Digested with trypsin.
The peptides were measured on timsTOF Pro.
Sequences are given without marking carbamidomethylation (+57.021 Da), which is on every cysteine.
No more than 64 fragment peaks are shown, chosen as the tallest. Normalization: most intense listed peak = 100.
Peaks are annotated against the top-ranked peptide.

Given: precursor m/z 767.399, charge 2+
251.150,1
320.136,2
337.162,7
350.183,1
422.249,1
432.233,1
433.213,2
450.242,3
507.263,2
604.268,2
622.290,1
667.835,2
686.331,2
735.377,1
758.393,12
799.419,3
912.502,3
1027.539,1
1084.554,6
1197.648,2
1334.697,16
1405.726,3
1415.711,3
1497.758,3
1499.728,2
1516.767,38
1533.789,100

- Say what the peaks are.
  y5 at 686.331, y6 at 799.419, y7 at 912.502, y8 at 1027.539, y9 at 1084.554, y10 at 1197.648, y11 at 1334.697, y12 at 1405.726, b3 at 337.162, b4 at 450.242, b5 at 507.263, b6 at 622.290, b7 at 735.377, b3-NH3 at 320.136, b4-H2O at 432.233, b4-NH3 at 433.213, b6-H2O at 604.268, a4 at 422.249, prec-H2O^2 at 758.393, prec at 1533.789

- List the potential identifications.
  - QAHIGDIITCHIR	secure

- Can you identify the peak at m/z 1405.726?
  The peak at m/z 1405.726 is y12: the last 12 residues (AHIGDIITCHIR), charge 1+.

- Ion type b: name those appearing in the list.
  b3, b4, b5, b6 and b7.

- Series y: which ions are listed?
  y5, y6, y7, y8, y9, y10, y11 and y12.